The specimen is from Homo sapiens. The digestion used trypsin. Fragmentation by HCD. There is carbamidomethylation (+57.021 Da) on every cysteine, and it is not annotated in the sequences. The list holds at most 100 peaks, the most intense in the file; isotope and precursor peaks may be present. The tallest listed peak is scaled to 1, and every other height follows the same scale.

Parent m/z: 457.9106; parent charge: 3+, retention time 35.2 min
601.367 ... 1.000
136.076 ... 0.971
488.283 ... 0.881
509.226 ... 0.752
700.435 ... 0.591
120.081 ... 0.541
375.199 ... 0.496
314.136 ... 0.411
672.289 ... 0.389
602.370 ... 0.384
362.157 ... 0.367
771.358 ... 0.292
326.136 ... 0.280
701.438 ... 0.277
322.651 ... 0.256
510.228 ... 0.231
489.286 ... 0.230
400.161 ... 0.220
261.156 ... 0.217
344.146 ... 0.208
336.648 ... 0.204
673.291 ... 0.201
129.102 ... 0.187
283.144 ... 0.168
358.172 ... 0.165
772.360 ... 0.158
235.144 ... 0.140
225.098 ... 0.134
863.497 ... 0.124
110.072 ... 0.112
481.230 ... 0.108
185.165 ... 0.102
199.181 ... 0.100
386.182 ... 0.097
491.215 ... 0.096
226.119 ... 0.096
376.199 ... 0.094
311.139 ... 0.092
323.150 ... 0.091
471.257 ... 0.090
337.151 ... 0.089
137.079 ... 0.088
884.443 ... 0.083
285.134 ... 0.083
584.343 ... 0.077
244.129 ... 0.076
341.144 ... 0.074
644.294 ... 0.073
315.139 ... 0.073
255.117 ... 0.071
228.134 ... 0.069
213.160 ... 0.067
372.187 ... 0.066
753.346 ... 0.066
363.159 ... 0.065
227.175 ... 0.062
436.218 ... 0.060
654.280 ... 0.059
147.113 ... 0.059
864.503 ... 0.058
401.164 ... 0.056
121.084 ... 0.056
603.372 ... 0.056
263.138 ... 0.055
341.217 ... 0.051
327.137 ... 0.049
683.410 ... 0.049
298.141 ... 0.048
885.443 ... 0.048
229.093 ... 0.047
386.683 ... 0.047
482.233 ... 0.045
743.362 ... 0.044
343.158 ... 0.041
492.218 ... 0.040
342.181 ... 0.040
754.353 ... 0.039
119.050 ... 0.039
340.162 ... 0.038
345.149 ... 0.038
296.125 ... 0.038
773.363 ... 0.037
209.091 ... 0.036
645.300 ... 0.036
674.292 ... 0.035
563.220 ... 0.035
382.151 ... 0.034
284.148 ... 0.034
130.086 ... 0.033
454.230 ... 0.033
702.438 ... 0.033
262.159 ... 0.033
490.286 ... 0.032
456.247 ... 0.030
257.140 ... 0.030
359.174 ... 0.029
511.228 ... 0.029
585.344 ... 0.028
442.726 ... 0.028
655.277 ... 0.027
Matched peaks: 147.11 y1 +K, 261.16 y2 +N, 375.20 y3 +N, 488.28 y4 +I, 601.37 y5 +I, 700.44 y6 +V, 863.50 y7 +Y, 225.10 b2 +HS, 362.16 b3 +H, 509.23 b4 +F, 255.12 b4(2+), 672.29 b5 +Y, 336.65 b5(2+), 771.36 b6 +V, 386.18 b6(2+), 884.44 b7 +I, 442.73 b7(2+), 129.10 y1-18, 130.09 y1-17, 244.13 y2-17, 358.17 y3-17, 471.26 y4-17, 584.34 y5-17, 683.41 y6-17, 344.15 b3-18, 491.22 b4-18, 654.28 b5-18, 753.35 b6-18, 481.23 a4, 644.29 a5, 743.36 a6, 185.17 internal VI-28, 199.18 internal II-28, 213.16 internal VI, 227.18 internal II, 228.13 internal IN, 229.09 internal NN, 235.14 internal YV-28, 257.14 internal HF-28, 263.14 internal YV, 283.14 internal FY-28, 285.13 internal HF, 311.14 internal FY, 341.22 internal IIN, 110.07 imm(H), 120.08 imm(F), 136.08 imm(Y), 121.08 imm(F) isotope, 137.08 imm(Y) isotope, 262.16 y2 isotope, 284.15 internal FY-28 isotope, 337.15 b5(2+) isotope, 345.15 b3-18 isotope, 359.17 y3-17 isotope, 363.16 b3 isotope, 376.20 y3 isotope, 386.68 b6(2+) isotope, 482.23 a4 isotope, 489.29 y4 isotope, 490.29 y4 2nd isotope, 492.22 b4-18 isotope, 510.23 b4 isotope, 511.23 b4 2nd isotope, 585.34 y5-17 isotope, 602.37 y5 isotope, 603.37 y5 2nd isotope, 645.30 a5 isotope, 673.29 b5 isotope, 674.29 b5 2nd isotope, 701.44 y6 isotope, 702.44 y6 2nd isotope, 754.35 b6-18 isotope, 772.36 b6 isotope, 773.36 b6 2nd isotope, 864.50 y7 isotope, 885.44 b7 isotope
Rank 1: HSHFYVIINNK, 99%
PTMs: none
Elemental formula: C64H94N18O16
Calculated monoisotopic mass: 1370.7095 Da
Explained intensity: 85%
Bond coverage: 9 of 10
Protein's organism: Homo sapiens
Residues whose order the peaks leave open: H1-S2